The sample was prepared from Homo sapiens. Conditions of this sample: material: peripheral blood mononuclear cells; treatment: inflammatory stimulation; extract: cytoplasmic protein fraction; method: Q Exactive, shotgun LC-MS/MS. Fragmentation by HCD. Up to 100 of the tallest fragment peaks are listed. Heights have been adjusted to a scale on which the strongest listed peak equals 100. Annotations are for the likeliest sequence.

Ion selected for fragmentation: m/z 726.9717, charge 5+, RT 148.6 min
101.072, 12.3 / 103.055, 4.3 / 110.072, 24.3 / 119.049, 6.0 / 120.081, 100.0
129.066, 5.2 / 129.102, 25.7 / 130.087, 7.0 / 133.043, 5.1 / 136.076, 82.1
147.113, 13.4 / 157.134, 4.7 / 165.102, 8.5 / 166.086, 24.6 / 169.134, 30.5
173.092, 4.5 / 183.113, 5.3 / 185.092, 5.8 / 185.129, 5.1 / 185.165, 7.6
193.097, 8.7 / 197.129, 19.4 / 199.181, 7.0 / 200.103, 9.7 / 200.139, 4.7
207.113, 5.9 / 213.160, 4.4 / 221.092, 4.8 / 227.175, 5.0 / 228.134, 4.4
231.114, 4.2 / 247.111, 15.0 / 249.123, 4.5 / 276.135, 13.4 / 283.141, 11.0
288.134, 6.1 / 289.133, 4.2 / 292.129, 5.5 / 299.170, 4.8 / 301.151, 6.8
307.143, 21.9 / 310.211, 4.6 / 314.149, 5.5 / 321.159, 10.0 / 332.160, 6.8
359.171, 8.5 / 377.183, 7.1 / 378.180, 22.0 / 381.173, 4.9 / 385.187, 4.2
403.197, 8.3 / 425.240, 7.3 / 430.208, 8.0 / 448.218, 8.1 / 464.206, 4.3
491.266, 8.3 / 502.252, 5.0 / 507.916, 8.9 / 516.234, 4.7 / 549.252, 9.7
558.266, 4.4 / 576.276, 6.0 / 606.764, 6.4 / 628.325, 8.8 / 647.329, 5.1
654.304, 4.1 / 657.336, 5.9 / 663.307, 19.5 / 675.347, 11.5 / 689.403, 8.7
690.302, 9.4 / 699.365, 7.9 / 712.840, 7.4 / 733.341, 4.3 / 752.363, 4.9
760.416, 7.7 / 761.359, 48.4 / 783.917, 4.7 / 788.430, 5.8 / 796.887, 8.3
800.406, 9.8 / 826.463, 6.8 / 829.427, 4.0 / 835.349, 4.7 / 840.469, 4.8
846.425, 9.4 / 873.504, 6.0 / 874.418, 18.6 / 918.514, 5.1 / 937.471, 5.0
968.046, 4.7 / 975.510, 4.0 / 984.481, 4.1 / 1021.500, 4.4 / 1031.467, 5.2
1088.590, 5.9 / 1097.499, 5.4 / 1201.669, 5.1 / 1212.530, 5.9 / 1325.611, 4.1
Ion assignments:
- 147.113: y1
- 307.143: y2
- 378.180: y3
- 491.266: y4
- 628.325: y5
- 699.365: y6
- 800.406: y7
- 937.471: y8
- 1097.499: y9
- 549.252: y9++
- 1212.530: y10
- 606.764: y10++
- 1325.611: y11
- 663.307: y11++
- 712.840: y12++
- 507.916: y13+++
- 796.887: y14++
- 129.066: b2
- 276.135: b3
- 377.183: b4
- 448.218: b5
- 576.276: b6
- 675.347: b7
- 788.430: b8
- 129.102: y1-H2O
- 130.087: y1-NH3
- 289.133: y2-H2O
- 654.304: y11-H2O++
- 752.363: y13-H2O++
- 359.171: b4-H2O
- 430.208: b5-H2O
- 558.266: b6-H2O
- 657.336: b7-H2O
- 101.072: a2
- 157.134: IA-CO internal
- 169.134: PV-CO internal
- 173.092: TA internal
- 185.129: IA internal
- 185.165: VI-CO internal
- 193.097: GY-CO internal
- 197.129: PV internal
- 199.181: II-CO internal
- 200.103: AQ internal
- 200.139: QV-CO internal
- 213.160: VI internal
- 221.092: GY internal
- 227.175: II internal
- 228.134: QV internal
- 231.114: FT-H2O internal
- 249.123: FT internal
- 283.141: PGQ internal
- 292.129: AGY internal
- 299.170: AQV internal
- 301.151: TAQ internal
- 310.211: PVL internal
- 332.160: YAP internal
- 425.240: PVLD internal
- 110.072: H immonium
- 120.081: F immonium
- 133.043: C(cam) immonium
- 136.076: Y immonium
Likeliest peptide: AGFTAQVIILNHPGQISAGYAPVLDC(cam)HTAHIAC(cam)K
Estimated confidence: firm
Runners-up: nothing close
Monoisotopic mass: 3629.8235 Da
Precursor error: -0.4 ppm
Cleavages seen: 21 of 33
Residues the ladder does not order: A1-G2, I9-Y20